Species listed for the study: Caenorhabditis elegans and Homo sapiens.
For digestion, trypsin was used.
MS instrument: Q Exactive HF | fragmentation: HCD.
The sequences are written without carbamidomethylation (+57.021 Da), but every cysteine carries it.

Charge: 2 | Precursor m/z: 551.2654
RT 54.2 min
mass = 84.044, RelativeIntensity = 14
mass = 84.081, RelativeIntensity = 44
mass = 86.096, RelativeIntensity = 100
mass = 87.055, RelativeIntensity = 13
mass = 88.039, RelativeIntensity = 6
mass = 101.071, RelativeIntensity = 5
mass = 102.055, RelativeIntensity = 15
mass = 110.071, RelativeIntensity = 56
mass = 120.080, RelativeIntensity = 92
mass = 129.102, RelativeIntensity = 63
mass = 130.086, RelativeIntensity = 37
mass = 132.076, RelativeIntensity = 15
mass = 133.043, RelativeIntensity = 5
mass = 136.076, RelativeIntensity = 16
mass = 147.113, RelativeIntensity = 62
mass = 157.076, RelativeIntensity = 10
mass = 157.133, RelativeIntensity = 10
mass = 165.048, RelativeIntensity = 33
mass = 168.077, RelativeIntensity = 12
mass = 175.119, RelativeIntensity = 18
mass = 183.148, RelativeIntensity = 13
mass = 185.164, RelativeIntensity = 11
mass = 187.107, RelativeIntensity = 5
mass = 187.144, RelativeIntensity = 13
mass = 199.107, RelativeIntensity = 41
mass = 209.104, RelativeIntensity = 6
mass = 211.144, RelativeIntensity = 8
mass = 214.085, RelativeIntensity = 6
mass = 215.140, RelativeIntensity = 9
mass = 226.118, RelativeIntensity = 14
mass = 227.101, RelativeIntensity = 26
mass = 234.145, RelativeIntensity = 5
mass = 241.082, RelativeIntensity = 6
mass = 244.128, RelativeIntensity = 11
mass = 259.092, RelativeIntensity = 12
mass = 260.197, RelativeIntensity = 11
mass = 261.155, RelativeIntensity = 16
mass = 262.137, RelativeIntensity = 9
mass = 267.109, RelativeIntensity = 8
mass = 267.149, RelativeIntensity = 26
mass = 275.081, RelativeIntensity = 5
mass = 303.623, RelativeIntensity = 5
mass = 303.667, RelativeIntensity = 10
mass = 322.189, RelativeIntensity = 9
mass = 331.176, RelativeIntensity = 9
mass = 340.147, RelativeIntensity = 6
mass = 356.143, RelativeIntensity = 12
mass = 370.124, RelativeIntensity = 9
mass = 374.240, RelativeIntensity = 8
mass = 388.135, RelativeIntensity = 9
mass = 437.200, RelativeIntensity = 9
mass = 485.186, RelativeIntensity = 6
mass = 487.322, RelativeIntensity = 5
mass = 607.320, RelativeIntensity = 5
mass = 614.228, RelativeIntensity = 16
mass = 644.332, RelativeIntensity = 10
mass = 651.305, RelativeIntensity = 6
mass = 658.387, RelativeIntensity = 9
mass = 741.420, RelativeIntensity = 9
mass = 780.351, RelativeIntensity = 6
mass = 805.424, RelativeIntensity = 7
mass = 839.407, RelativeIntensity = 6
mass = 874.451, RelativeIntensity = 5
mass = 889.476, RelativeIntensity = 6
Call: EPEEEIVEK
ID confidence: weak
Competing matches: DGDYYLNIK via the M+1 peak (very weak)
What each peak is for the first candidate:
84.044: E-H2O immonium
84.081: K-NH3 immonium
86.096: L/I immonium
102.055: a1
129.102: y1-H2O
130.086: y1-NH3
147.113: y1
199.107: a2
227.101: b2
356.143: b3
370.124: internal EEE-H2O
388.135: internal EEE
485.186: b4
614.228: b5